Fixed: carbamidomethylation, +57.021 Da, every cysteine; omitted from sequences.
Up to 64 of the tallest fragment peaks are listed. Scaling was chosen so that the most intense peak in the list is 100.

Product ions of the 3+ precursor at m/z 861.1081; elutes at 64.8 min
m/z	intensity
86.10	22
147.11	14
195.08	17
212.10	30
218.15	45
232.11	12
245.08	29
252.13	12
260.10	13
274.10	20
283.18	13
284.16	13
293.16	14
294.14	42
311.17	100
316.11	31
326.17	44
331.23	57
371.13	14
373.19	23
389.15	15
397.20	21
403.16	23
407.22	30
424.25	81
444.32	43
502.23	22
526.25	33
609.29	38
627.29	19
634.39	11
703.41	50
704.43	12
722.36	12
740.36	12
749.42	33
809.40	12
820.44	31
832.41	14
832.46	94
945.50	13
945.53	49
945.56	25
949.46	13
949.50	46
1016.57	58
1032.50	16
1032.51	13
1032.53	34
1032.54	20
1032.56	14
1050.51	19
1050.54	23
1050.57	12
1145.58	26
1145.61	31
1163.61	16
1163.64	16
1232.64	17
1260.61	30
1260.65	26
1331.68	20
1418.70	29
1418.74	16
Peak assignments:
y1 147.11
y2 218.15
y3 331.23
y4 444.32
y6 703.41
y7 832.46
y8 945.56
y9 1016.57
y10 1145.61
y11 1260.65
y12 1331.68
y13 1418.74
b2 212.10
b3 311.17
b4 424.25
b6 634.39
b7 749.42
b8 820.44
b9 949.50
b10 1050.54
b11 1163.64
b2-17 195.08
b3-18 293.16
b3-17 294.14
b4-17 407.22
b10-18 1032.53
b12-18 1232.64
b14-18 1418.70
a3 283.18
internal DE 245.08
internal CV 260.10
internal SAD 274.10
internal DAE 316.11
internal PID 326.17
internal CVL 373.19
internal PIDA 397.20
internal LECV 502.23
internal PIDAE 526.25
internal PIDAET 627.29
Putative peptide: NPVLPIDAETLSADEALECVLLAK (99%)
Modified residues: only the fixed ones
Share of listed intensity explained: 74%
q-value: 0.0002
Species: Helicobacter pylori
Observed mass: 2580.302 Da

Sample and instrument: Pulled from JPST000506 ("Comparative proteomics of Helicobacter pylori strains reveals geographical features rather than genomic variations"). Sample details: organism: Helicobacter pylori. Enzyme: trypsin.